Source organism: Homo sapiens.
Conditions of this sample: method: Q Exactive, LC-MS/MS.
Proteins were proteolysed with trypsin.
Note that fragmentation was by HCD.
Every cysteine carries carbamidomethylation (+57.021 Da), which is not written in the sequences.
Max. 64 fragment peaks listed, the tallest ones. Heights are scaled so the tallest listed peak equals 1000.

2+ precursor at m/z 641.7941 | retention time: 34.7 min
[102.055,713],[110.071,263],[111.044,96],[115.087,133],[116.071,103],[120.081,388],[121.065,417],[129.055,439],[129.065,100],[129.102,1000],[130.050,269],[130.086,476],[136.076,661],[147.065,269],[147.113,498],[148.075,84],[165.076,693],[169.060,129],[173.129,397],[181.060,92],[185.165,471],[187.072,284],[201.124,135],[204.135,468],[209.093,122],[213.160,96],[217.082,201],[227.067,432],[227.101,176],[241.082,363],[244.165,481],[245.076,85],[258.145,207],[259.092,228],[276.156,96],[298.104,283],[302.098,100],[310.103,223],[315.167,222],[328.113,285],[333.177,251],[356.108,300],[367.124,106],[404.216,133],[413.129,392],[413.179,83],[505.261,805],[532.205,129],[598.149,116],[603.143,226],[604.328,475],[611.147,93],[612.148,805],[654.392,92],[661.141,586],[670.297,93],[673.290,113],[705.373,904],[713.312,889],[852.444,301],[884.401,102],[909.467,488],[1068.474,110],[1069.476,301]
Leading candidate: EN[Deamidated]EGFTVTAEGK (0.99)
Mods: deamidation on N2
Chemical formula: C54H83N13O23
Explained intensity: 43%
Bond coverage: 10 of 11
Order not fixed by the main ion series: E1-N2
Fragment ions: 102.055 a1 | 120.081 immonium F | 129.102 y1-H2O | 130.086 y1-NH3 | 147.113 y1 | 204.135 y2 | 217.082 a2 | 227.067 b2-H2O | 245.076 b2 | 302.098 internal-N[Deamidated]EG | 315.167 y3-H2O | 333.177 y3 | 356.108 b3-H2O | 404.216 y4 | 413.129 b4-H2O | 505.261 y5 | 604.328 y6 | 705.373 y7 | 852.444 y8 | 909.467 y9